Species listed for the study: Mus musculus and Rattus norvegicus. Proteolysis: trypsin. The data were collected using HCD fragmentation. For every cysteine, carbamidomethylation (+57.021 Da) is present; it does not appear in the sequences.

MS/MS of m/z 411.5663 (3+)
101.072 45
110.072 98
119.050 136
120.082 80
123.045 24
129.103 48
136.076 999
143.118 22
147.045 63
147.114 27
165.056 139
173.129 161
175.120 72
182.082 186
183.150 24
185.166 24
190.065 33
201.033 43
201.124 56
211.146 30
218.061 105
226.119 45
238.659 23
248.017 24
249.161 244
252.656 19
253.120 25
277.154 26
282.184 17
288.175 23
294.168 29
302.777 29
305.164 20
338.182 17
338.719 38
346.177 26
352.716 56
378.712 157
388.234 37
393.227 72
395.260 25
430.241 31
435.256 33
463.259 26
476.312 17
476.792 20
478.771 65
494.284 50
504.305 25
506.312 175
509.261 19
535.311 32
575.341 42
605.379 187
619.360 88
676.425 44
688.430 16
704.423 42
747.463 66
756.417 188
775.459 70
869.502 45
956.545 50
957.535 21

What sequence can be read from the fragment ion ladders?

The precursor's neutral mass is 1231.677 Da, given m/z 411.5663 and charge 3+.

y series, read from the C-terminus, beginning at water plus a proton (19.018):
y1 182.082: +163.064 = Y
y2 253.120: +71.038 = A
y4 463.259: +210.139 = possibly L/I + P
y5 619.360: +156.101 = R
y6 756.417: +137.057 = H
y7 869.502: +113.085 = L/I
y8 956.545: +87.043 = S
Beyond the last y ion, up to the whole peptide (MH+): 276.14 = possibly L/I + Y

Reading, N- to C-terminus: <gap 276.14>SLHR<gap 210.139>AY (unresolved stretches are given as masses). I and L are not distinguished.

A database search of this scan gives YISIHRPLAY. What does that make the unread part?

- YI: calculated 276.147, observed 276.14
- PL: calculated 210.137, observed 210.139
The whole peptide comes to 1231.671 Da, against 1231.677 measured.

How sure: confident
Ion assignments: 110.072 immonium H; 136.076 immonium Y; 173.129 internal IS-CO; 182.082 y1; 183.150 internal PL-CO; 201.124 internal IS; 211.146 internal PL; 249.161 a2; 253.120 y2; 277.154 b2; 282.184 internal PLA; 294.168 internal HR; 338.182 internal SIH; 346.177 b3-H2O; 378.712 y6(2+); 435.256 y7(2+); 463.259 y4; 478.771 y8(2+); 494.284 internal SIHR; 504.305 internal IHRP; 535.311 y9(2+); 619.360 y5; 756.417 y6; 869.502 y7; 956.545 y8